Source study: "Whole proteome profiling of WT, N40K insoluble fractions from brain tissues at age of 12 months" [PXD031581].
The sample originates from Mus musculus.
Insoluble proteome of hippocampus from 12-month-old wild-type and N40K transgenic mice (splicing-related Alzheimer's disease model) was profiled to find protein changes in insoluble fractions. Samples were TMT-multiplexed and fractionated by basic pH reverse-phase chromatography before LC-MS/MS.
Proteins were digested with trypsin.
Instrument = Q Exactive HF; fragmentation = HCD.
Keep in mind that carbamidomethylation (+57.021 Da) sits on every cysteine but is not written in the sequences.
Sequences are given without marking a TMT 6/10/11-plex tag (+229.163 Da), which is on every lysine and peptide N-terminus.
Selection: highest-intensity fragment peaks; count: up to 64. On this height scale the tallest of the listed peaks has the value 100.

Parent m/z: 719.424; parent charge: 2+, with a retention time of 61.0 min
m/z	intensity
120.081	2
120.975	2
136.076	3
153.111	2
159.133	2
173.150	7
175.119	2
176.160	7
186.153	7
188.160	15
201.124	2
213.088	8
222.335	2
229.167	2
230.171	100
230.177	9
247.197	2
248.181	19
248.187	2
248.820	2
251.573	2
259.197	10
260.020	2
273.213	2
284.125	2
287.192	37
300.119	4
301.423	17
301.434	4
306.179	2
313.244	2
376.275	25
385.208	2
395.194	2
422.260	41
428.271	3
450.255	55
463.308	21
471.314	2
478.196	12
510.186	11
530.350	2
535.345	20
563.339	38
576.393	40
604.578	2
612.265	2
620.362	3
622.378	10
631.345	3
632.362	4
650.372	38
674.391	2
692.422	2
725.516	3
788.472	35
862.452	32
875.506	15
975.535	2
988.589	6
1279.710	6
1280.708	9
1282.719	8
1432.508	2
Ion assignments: y1 (376.28) | y2 (463.31) | y3 (576.39) | y5 (788.47) | y6 (875.51) | y7 (988.59) | b1 (287.19) | b2 (450.26) | b3 (563.34) | b4 (650.37) | b6 (862.45) | b7 (975.54) | y4-NH3 (674.39) | b4-H2O (632.36) | a1 (259.20) | a2 (422.26) | a3 (535.35) | a4 (622.38) | internal LS (201.12) | internal PD (213.09) | internal SPD (300.12) | immonium Y (136.08) | whole tag (230.17)
Candidates, best first:
- GYLSPDLSK - 0.99
Elemental formula: C60[13C]8H110N12[15N]2O19 | Calculated monoisotopic mass: 1436.8281 Da | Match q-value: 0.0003 | Measured neutral mass: 1436.833 Da | Order taken from the database: P5-D6